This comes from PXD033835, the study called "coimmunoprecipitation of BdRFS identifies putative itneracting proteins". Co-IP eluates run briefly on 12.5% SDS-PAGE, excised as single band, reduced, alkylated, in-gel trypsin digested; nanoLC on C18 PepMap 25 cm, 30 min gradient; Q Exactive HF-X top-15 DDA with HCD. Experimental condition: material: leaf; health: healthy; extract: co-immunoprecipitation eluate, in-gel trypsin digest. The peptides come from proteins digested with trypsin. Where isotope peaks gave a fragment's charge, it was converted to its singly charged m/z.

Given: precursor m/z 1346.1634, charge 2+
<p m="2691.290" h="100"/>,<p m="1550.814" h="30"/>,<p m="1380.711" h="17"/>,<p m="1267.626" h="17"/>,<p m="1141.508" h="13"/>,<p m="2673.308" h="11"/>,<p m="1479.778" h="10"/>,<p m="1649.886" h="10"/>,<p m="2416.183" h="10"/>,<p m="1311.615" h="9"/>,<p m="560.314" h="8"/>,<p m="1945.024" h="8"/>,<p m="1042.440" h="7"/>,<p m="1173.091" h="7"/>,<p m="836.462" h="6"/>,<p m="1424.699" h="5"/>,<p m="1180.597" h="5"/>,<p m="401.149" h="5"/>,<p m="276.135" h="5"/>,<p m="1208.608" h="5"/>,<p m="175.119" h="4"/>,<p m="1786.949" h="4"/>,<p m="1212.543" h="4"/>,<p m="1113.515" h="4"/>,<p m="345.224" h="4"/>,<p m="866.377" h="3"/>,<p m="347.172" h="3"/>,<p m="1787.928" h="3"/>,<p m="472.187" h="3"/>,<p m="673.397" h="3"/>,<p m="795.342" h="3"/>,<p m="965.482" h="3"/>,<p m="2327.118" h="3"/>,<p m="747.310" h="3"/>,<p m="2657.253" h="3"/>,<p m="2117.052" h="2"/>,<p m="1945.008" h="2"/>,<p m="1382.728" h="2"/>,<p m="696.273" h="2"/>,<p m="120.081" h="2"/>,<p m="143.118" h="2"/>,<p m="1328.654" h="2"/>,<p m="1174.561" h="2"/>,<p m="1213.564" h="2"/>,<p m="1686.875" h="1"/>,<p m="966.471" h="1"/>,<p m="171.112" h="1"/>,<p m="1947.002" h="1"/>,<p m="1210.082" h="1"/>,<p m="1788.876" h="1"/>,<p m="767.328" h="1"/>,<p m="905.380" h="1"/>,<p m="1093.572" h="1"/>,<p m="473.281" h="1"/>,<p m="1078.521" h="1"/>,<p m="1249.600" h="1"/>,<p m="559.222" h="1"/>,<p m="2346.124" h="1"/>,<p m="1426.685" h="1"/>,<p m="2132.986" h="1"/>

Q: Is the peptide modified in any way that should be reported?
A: The answer is no.

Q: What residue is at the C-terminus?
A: Arginine (R)

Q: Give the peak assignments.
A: 175.119 is y(1) | 345.224 is y(3) | 473.281 is y(4) | 560.314 is y(5) | 673.397 is y(6) | 836.462 is y(7) | 1093.572 is y(9) | 1180.597 is y(10) | 1267.626 is y(11) | 1380.711 is y(12) | 1479.778 is y(13) | 1550.814 is y(14) | 1649.886 is y(15) | 1786.949 is y(16) | 1945.008 is y(18) | 2117.052 is y(20) | 1173.091 is y(22)++ | 2416.183 is y(23) | 1208.608 is y(23)++ | 276.135 is b(2) | 347.172 is b(3) | 747.310 is b(7) | 905.380 is b(9) | 1042.440 is b(10) | 1141.508 is b(11) | 1212.543 is b(12) | 1311.615 is b(13) | 1424.699 is b(14) | 1113.515 is a(11) | 143.118 is int VA-CO | 171.112 is int VA | 401.149 is int PMGD | 559.222 is int PMGDGT | 120.081 is immonium F

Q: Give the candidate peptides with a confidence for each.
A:
1. FQAPMGDGTHVAVLSSQEYISQGLR, near certain